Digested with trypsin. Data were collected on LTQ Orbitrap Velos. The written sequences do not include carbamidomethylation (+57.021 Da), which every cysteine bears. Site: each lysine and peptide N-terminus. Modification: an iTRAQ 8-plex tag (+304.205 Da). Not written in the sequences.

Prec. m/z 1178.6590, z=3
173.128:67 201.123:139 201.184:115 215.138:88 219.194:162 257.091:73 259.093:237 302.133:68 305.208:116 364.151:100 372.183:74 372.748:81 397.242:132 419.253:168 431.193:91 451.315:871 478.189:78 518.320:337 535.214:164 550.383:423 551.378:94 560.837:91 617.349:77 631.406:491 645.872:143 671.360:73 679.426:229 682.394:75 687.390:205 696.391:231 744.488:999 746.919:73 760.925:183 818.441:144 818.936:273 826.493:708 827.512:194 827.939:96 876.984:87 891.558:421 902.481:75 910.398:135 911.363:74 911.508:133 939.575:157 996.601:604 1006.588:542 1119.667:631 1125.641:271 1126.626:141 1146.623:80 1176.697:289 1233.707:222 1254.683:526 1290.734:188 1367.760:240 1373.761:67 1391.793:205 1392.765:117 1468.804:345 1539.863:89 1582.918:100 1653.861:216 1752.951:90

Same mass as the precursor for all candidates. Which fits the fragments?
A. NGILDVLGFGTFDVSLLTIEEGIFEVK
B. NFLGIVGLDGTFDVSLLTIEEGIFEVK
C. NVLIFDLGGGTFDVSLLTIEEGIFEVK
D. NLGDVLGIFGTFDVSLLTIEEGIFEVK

(C)
Matched b and y fragment ions: 16 for A, 16 for B, 23 for C and 16 for D.

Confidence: 99%
Ions assigned: 744.49 (b4), 451.32 (y1), 826.49 (y4), 1119.67 (b7), 996.60 (y6), 1006.59 (b6), 1254.68 (y8), 631.41 (b3), 550.38 (y2), 891.56 (b5), 1468.80 (y10), 518.32 (b2), 1176.70 (b8), 1125.64 (y7), 1367.76 (y9), 259.09 (internal EE), 679.43 (y3), 1233.71 (b9), 1653.86 (b13), 1391.79 (b11), 1290.73 (b10), 419.25 (b1), 939.58 (y5), 201.12 (internal SL), 364.15 (internal TFD), 1752.95 (b14), 215.14 (internal LT), 302.13 (internal DVS), 173.13 (internal SL-CO), 1373.76 (b11-H2O)